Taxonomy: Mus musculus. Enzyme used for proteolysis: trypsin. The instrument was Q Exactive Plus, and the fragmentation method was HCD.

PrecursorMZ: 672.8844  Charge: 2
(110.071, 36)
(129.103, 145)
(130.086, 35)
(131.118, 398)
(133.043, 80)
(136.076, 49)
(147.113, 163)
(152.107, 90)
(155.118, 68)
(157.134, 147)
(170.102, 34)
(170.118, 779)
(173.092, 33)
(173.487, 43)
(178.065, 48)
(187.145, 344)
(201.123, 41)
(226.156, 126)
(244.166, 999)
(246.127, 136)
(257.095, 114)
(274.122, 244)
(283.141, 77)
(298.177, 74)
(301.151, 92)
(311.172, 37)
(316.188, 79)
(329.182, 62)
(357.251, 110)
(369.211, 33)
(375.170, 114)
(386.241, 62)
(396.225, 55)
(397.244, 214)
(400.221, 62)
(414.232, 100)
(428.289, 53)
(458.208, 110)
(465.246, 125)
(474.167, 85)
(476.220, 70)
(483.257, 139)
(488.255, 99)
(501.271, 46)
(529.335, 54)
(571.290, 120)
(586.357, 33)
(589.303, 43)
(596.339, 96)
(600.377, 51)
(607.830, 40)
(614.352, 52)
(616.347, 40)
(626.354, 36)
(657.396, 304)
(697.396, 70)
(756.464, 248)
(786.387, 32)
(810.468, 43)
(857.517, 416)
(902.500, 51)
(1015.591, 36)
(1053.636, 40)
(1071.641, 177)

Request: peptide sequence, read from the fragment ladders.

The precursor at m/z 672.8844, charge 2+, has a neutral mass of 1343.754 Da.

For the y series, read from the C-terminus and start from water plus a proton (19.018):
y1 147.113: +128.095 = K
y2 244.166: +97.053 = P
y3 357.251: +113.085 = L/I
y4 428.289: +71.038 = A
y5 529.335: +101.046 = T
y6 600.377: +71.042 = A
y7 657.396: +57.019 = G
y8 756.464: +99.068 = V
y9 857.517: +101.053 = T
y ion 1071.641: +214.124 = a gap (could be L/I + T, in either order)
From the last y ion to the whole peptide (MH+): 273.12 = a gap (could be C(+57.02) + L/I, or S + W, in either order)

b ladder from the N-terminus, baseline proton = 1.007:
b2 274.122: +273.115 = a gap (could be C(+57.02) + L/I, or S + W, in either order)
b ion 488.255: +214.133 = a gap (could be L/I + T, in either order)
b ion 589.303: +101.048 = T

So far the sequence reads <gap 273.115><gap 214.133>TVGATALPK, with masses in place of the unread parts. Any L could be I.

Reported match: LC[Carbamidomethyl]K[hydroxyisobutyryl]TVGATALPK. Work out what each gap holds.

Gap 273.115 -> LC[Carbamidomethyl] (273.115)
Gap 214.133 -> K[hydroxyisobutyryl] (214.132)
Peptide mass: 1343.748 Da (calculated).

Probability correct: 90%
Assigned peaks: 244.166 y2; 857.517 y9; 657.396 y7; 756.464 y8; 274.122 b2; 1071.641 y10; 147.113 y1; 129.103 y1-H2O; 246.127 a2; 226.156 y2-H2O; 571.290 b4-H2O; 375.170 internal C[Carbamidomethyl]K[hydroxyisobutyryl]; 458.208 internal C[Carbamidomethyl]K[hydroxyisobutyryl]T-H2O; 357.251 y3; 488.255 b3; 301.151 internal GATA; 133.043 imm. C(cam); 316.188 internal K[hydroxyisobutyryl]T; 298.177 internal K[hydroxyisobutyryl]T-H2O; 476.220 internal C[Carbamidomethyl]K[hydroxyisobutyryl]T; 329.182 internal TVGA; 529.335 y5; 428.289 y4; 600.377 y6; 589.303 b4; 201.123 internal TV; 616.347 y11++; 607.830 y11-NH3++; 1053.636 y10-H2O; 130.086 y1-NH3; 173.092 internal AT